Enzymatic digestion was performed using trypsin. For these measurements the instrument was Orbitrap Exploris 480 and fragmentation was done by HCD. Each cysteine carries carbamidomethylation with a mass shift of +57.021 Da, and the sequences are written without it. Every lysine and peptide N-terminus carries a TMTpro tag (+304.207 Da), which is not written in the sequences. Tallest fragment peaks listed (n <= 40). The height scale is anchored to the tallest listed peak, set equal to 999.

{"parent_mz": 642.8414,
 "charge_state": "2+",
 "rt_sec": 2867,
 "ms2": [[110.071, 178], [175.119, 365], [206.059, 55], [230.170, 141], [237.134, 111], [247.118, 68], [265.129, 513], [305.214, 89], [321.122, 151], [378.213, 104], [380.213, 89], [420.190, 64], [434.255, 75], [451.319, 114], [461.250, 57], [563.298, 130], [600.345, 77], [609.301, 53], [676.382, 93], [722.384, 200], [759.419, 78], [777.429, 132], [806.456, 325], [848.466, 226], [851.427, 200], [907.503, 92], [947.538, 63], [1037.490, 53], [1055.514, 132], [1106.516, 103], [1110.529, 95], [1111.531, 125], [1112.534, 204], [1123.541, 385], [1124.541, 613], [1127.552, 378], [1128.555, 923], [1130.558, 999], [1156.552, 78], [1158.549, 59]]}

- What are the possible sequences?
  EELTAVM(diox)R
Chance of being right: 0.90

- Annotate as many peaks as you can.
  y1 175.119, whole tag 305.214, y2-NH3 321.122, y3-NH3 420.190, b1 434.255, b2 563.298, y5 609.301, b3 676.382, y6 722.384, b4-H2O 759.419, b4 777.429, b5 848.466, y7 851.427, b6 947.538

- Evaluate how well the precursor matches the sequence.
  Theoretical m/z 642.8431; mass error -2.6 ppm.

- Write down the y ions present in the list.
  y1, y5, y6 and y7.